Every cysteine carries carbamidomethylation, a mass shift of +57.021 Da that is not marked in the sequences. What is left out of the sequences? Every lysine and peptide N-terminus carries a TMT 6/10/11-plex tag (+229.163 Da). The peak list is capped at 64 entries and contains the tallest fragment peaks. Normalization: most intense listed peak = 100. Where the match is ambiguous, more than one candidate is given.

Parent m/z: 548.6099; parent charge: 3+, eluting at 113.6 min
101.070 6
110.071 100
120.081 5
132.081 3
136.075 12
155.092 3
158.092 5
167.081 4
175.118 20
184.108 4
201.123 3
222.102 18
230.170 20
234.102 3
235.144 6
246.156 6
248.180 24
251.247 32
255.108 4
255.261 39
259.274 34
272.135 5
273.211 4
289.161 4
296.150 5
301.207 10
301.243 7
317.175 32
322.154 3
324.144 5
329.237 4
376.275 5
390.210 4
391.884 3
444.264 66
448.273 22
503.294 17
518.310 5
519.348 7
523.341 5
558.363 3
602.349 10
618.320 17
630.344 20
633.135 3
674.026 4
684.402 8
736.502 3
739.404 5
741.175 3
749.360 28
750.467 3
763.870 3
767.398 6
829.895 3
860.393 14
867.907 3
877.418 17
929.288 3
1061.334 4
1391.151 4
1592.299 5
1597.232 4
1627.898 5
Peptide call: VDWHQMDLTNR
Estimated confidence: 99%
Other candidates: none in contention
Modified residues: only the fixed ones; Calculated monoisotopic mass: 1642.8089 Da; Share of listed intensity explained: 52%; Taxon: Mytilus galloprovincialis; Precursor neutral mass: 1642.808 Da
Explained peaks: imm. Q (101.070) | imm. H (110.071) | y1-NH3 (158.092) | y1 (175.118) | tag ion (230.170) | y2-NH3 (272.135) | y2 (289.161) | int WH-CO (296.150) | a1 (301.243) | int WH (324.144) | b1 (329.237) | y3 (390.210) | b2 (444.264) | y4 (503.294) | a3 (602.349) | y5 (618.320) | b3 (630.344) | a4 (739.404) | y6 (749.360) | b4 (767.398) | y7-NH3 (860.393) | y7 (877.418)

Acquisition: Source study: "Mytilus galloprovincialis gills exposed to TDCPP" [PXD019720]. Sample from Mytilus galloprovincialis. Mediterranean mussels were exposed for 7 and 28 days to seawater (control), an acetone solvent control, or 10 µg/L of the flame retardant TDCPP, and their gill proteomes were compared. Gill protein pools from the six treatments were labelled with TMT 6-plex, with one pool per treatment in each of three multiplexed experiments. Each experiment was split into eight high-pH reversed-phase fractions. Conditions of this sample: run type: fraction series; material: gills; mixed conditions: control, solvent control (acetone) and TDCPP 10 µg/L at 7 and 28 days; extract: high pH reversed-phase peptide fraction; fraction: fraction 5. Digest: trypsin. The instrument used was LTQ Orbitrap Elite.